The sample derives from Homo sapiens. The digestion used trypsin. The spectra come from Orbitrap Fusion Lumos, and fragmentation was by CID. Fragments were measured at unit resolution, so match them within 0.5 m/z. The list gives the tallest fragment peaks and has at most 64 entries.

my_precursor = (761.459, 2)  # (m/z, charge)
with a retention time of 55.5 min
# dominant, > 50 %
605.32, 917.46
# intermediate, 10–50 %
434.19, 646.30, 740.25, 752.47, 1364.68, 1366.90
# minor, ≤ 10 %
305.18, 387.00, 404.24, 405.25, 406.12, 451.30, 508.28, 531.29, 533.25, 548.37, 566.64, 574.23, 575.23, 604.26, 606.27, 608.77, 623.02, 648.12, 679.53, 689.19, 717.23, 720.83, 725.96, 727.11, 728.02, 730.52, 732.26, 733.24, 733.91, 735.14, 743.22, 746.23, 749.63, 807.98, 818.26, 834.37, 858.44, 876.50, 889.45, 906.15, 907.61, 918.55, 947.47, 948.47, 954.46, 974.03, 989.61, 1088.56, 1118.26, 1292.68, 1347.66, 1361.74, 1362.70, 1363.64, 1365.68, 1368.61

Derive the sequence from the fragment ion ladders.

The precursor ion (m/z 761.459, charge 2+) has a neutral mass of 1520.903 Da.

y ladder (C-terminus first), start = water + proton (19.018):
y1 451.30: +432.28 = K(+304.21)
y2 508.28: +56.98 = G
y3 605.32: +97.04 = P
y(n) 876.50: +271.18 = a mass that would fit D + R
y(n) 989.61: +113.11 = L/I
y(n) 1088.56: +98.95 = V
The whole peptide (MH+) lies 433.35 above the last y ion, matching E with the terminal +304.21

b ladder, starting at 1.007 for a proton, read from the N-terminus:
b1 434.19: +433.18 = E with the terminal +304.21
b2 533.25: +99.06 = V
b3 646.30: +113.05 = L/I
b5 818.26: +171.96 = a mass that would fit A + T, or D + G
b6 917.46: +99.20 = V
The gap from the last b ion to the whole peptide (MH+, less water) is 586.44, which corresponds to an unread stretch

What the steps support is [+304.2071]-EVL<171.96>VPGK[+304.2071]; they leave the rest open. L stands for leucine or isoleucine, which have the same mass.

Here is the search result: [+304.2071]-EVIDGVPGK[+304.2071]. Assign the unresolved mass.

DG accounts for the 171.96 gap (calc. 172.048).
Its calculated mass is 1520.906 Da, and the precursor gives 1520.903.

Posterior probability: 0.99
Assigned peaks:
451.30,y1
508.28,y2
605.32,y3
876.50,y6
989.61,y7
1088.56,y8
434.19,b1
533.25,b2
646.30,b3
818.26,b5
917.46,b6
858.44,y6-18
406.12,a1
889.45,a6
752.47,p-18^2+
606.27,y3 13C
918.55,b6 13C